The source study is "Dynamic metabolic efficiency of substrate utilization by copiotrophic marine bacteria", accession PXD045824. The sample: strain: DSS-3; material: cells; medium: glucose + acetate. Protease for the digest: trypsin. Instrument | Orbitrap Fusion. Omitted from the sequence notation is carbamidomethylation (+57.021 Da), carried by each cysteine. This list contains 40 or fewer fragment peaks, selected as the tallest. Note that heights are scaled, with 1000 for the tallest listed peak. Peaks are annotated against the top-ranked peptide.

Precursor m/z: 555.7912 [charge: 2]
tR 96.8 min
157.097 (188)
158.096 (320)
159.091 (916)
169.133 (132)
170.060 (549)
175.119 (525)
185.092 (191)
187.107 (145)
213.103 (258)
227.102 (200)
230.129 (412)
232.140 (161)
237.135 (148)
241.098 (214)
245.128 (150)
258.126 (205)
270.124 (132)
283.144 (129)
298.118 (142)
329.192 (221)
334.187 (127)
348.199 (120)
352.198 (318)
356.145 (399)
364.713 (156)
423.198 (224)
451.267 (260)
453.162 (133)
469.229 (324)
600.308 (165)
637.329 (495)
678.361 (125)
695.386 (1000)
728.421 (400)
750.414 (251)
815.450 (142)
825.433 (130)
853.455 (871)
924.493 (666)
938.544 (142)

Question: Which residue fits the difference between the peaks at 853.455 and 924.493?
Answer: The distance between the peaks is 71.038, which fits the residue mass of alanine (A), 71.037.

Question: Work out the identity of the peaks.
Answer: [(159.091, "Imm-W"), (175.119, "y1+"), (230.129, "a2+"), (245.128, "internal PF"), (258.126, "b2+"), (348.199, "y5++"), (451.267, "y3+"), (678.361, "y5-NH3+"), (695.386, "y5+"), (853.455, "y7+"), (924.493, "y8+")]

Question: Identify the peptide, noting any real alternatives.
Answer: WAGTPFYLR
P(correct): 0.99

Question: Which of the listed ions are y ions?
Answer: y1, y3, y5, y7 and y8.